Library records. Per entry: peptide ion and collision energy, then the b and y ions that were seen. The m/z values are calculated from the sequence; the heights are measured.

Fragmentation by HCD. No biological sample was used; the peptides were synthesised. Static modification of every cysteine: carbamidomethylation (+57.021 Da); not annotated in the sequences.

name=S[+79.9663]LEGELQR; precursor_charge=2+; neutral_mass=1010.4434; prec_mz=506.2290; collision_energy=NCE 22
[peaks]
(175.119 9) "y1"
(281.090 14) "b2"
(303.178 12) "y2"
(366.188 11) "y6++"
(410.132 14) "b3"
(416.262 21) "y3"
(422.730 2) "y7++"
(545.304 9) "y4"
(596.196 2) "b5"
(602.326 100) "y5"
(731.368 59) "y6"
(844.452 4) "y7"
$$$$

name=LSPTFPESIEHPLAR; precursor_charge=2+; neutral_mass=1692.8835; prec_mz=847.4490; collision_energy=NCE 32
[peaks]
(175.119 3) "y1"
(201.123 2) "b2"
(246.156 1) "y2"
(399.224 3) "b4"
(456.293 15) "y4"
(461.759 2) "y8++"
(546.292 3) "b5"
(574.807 24) "y10++"
(593.352 13) "y5"
(648.341 16) "y11++"
(698.865 1) "y12++"
(722.394 8) "y6"
(747.391 20) "y13++"
(790.907 3) "y14++"
(835.478 5) "y7"
(922.510 11) "y8"
(1051.553 7) "y9"
(1148.606 100) "y10"
(1295.674 10) "y11"
(1396.722 5) "y12"
(1493.775 3) "y13"
$$$$

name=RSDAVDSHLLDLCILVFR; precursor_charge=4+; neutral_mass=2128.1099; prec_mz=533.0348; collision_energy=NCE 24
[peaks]
(175.119 3) "y1"
(211.132 2) "y3++"
(267.674 14) "y4++"
(322.187 22) "y2"
(324.216 6) "y5++"
(404.231 5) "y6++"
(421.256 76) "y3"
(434.699 2) "b8++"
(441.561 4) "b12+++"
(491.241 6) "b9++"
(494.905 6) "b13+++"
(529.273 2) "b5"
(534.340 100) "y4"
(547.783 8) "b10++"
(570.294 1) "b15+++"
(605.297 68) "b11++"
(644.300 3) "b6"
(647.424 38) "y5"
(661.839 68) "b12++"
(741.854 94) "b13++"
(798.396 38) "b14++"
(807.455 3) "y6"
(854.938 4) "b15++"
$$$$

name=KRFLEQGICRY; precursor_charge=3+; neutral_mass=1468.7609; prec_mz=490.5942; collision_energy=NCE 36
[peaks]
(182.081 3) "y1"
(216.640 2) "b3++"
(273.182 3) "b4++"
(285.203 6) "b2"
(337.703 6) "b5++"
(338.182 12) "y2"
(401.732 3) "b6++"
(430.243 3) "b7++"
(432.272 4) "b3"
(498.213 100) "y3"
(545.356 12) "b4"
(611.297 28) "y4"
(668.318 92) "y5"
(671.340 4) "y10++"
(674.398 30) "b5"
(796.377 31) "y6"
(802.457 5) "b6"
(859.478 13) "b7"
(925.420 5) "y7"
$$$$

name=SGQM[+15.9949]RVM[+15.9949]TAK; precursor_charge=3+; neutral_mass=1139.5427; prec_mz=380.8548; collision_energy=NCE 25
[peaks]
(145.061 38) "b2"
(147.113 14) "y1"
(218.150 5) "y2"
(273.119 7) "b3"
(288.632 3) "b5++"
(319.198 7) "y3"
(338.166 1) "b6++"
(361.205 14) "y6++"
(411.683 2) "b7++"
(434.723 52) "y7++"
(462.207 2) "b8++"
(466.233 8) "y4"
(497.726 2) "b9++"
(498.752 54) "y8++"
(527.263 100) "y9++"
(565.301 3) "y5"
(576.256 1) "b5"
(675.324 2) "b6"
$$$$

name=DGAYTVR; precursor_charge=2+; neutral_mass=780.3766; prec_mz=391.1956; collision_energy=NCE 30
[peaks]
(173.056 68) "b2"
(175.119 26) "y1"
(244.093 16) "b3"
(269.653 6) "y4++"
(274.187 11) "y2"
(375.235 66) "y3"
(538.298 100) "y4"
(609.336 26) "y5"
(666.357 5) "y6"
$$$$

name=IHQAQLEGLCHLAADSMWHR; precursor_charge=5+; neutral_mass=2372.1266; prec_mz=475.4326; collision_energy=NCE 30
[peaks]
(156.593 2) "y2++"
(175.119 33) "y1"
(225.627 5) "b4++"
(249.632 12) "y3++"
(251.150 55) "b2"
(289.656 17) "b5++"
(312.178 44) "y2"
(315.152 9) "y4++"
(346.198 2) "b6++"
(358.668 26) "y5++"
(379.209 52) "b3"
(416.182 14) "y6++"
(450.246 41) "b4"
(451.701 13) "y7++"
(461.873 20) "y11+++"
(487.219 11) "y8++"
(498.257 100) "y3"
(499.568 3) "y12+++"
(518.575 30) "y13+++"
(543.761 11) "y9++"
(553.275 3) "b15+++"
(578.305 66) "b5"
(582.286 3) "b16+++"
(612.291 28) "y10++"
(629.298 29) "y4"
(691.389 15) "b6"
(692.306 41) "y11++"
(716.330 33) "y5"
(777.359 28) "y13++"
(831.357 27) "y6"
(841.880 14) "y14++"
(902.394 24) "y7"
(973.431 33) "y8"
(1086.515 18) "y9"
$$$$

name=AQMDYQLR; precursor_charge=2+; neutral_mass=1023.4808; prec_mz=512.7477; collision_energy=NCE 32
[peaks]
(175.119 8) "y1"
(200.103 38) "b2"
(288.203 6) "y2"
(416.262 8) "y3"
(579.325 34) "y4"
(694.352 34) "y5"
(825.392 100) "y6"
$$$$

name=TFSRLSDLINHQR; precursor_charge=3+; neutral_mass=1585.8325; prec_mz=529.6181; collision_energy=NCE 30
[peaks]
(175.119 19) "y1"
(220.622 7) "y3++"
(249.123 6) "b2"
(277.643 15) "y4++"
(334.185 10) "y5++"
(390.727 25) "y6++"
(404.203 10) "b7++"
(440.236 27) "y3"
(460.745 4) "b8++"
(492.257 7) "b4"
(517.287 3) "b9++"
(554.279 100) "y4"
(667.363 24) "y5"
(669.865 43) "y11++"
(706.868 3) "b12++"
(743.400 16) "y12++"
(780.448 3) "y6"
(807.400 63) "b7"
(920.484 60) "b8"
(1033.568 10) "b9"
(1147.611 6) "b10"
$$$$